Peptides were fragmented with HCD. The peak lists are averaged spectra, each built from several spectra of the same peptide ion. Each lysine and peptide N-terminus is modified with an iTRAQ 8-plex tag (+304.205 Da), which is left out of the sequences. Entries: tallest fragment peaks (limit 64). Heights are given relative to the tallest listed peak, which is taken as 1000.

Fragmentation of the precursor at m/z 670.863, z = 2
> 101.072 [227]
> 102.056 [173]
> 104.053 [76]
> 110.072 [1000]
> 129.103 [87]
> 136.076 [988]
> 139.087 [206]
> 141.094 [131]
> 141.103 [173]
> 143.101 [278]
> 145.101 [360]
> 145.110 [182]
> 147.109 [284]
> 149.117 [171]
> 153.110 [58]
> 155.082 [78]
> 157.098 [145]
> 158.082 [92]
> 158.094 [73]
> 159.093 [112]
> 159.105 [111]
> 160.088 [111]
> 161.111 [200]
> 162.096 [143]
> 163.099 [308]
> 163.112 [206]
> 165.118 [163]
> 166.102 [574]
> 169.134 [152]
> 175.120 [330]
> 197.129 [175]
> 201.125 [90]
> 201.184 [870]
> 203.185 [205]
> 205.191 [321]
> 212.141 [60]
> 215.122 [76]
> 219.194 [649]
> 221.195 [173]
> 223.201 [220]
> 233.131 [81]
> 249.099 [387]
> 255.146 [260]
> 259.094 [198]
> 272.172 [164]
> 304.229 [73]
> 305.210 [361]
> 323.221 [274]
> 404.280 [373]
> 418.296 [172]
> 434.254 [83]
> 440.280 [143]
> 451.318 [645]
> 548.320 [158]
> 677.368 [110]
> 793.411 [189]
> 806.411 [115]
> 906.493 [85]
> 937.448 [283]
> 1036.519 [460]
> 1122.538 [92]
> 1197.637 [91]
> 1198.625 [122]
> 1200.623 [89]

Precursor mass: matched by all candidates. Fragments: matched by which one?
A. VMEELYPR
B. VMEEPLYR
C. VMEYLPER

Answer: A
Series b and y, matched ions: 9 for A, 7 for B and 5 for C.

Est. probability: 0.99
Interpreted peaks: imm(E) at 102.06 | imm(M) at 104.05 | imm(Y) at 136.08 | y1-NH3 at 158.09 | y1 at 175.12 | y2-NH3 at 255.15 | y2 at 272.17 | whole tag at 305.21 | b1 at 404.28 | y4 at 548.32 | y5 at 677.37 | b4 at 793.41 | y6 at 806.41 | b5 at 906.49 | y7 at 937.45